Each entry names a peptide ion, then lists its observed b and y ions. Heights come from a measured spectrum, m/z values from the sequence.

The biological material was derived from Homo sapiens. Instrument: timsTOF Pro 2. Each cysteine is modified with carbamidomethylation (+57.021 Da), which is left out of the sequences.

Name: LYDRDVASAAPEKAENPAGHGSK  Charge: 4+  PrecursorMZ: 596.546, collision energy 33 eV
    277.155:16 b2
    291.166:22 y3
    327.172:42 y7²⁺
    428.225:20 y4
    460.727:29 b8²⁺
    485.247:65 y5
    496.246:23 b9²⁺
    548.281:29 y11²⁺
    548.283:22 b4
    556.284:22 y6
    612.802:25 y12²⁺
    653.337:27 y7
    661.328:100 y13²⁺
    663.310:16 b5
    696.847:20 y14²⁺
    732.365:20 y15²⁺
    762.378:31 b6
    767.379:22 y8
    775.882:19 y16²⁺
    811.400:28 y17²⁺
    833.415:27 b7
    896.422:27 y9
    920.447:29 b8
    967.459:16 y10
    991.484:14 b9
    1062.521:17 b10
    1095.554:7 y11

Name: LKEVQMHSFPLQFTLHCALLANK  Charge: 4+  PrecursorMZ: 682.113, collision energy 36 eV
    242.186:10 b2
    261.156:22 y2
    299.682:34 b5²⁺
    332.193:35 y3
    371.229:43 b3
    445.277:36 y4
    463.747:29 y8²⁺
    470.297:9 b4
    477.247:45 b8²⁺
    550.781:42 b9²⁺
    558.361:35 y5
    598.356:5 b5
    629.398:16 y6
    644.348:42 y11²⁺
    655.850:38 b11²⁺
    708.377:100 y12²⁺
    729.396:23 b6
    764.919:43 y13²⁺
    789.429:23 y7
    793.413:31 b13²⁺
    813.445:35 y14²⁺
    866.455:28 b7
    886.979:16 y15²⁺
    926.488:31 y8
    930.495:41 y16²⁺
    953.487:28 b8
    969.009:38 b16²⁺
    999.025:41 y17²⁺
    1039.572:19 y9
    1049.024:23 b17²⁺
    1084.543:10 b18²⁺
    1100.556:23 b9
    1140.619:20 y10
    1141.085:34 b19²⁺
    1197.609:32 b10
    1197.627:11 b20²⁺

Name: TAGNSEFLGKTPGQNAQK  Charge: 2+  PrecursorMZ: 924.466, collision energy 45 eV
    344.156:75 b4
    460.251:100 y4
    560.231:42 b6
    707.299:53 b7
    742.384:65 y7
    820.384:58 b8
    843.432:52 y8
    971.527:42 y9
    1005.500:47 b10
    1028.548:47 y10
    1106.548:49 b11
    1141.632:43 y11
    1288.701:75 y12
    1504.775:57 y14

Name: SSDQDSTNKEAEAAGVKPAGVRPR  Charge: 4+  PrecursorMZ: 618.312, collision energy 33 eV
    290.098:12 b3
    376.730:39 y7²⁺
    518.822:60 y10²⁺
    554.341:100 y11²⁺
    584.363:63 y5
    589.859:43 y12²⁺
    620.216:76 b6
    654.381:67 y13²⁺
    682.284:37 b13²⁺
    689.899:72 y14²⁺
    721.263:30 b7
    754.421:54 y15²⁺
    818.468:42 y16²⁺
    835.306:38 b8
    880.548:14 y8
    963.401:24 b9
    1092.444:78 b10
    1292.524:25 b12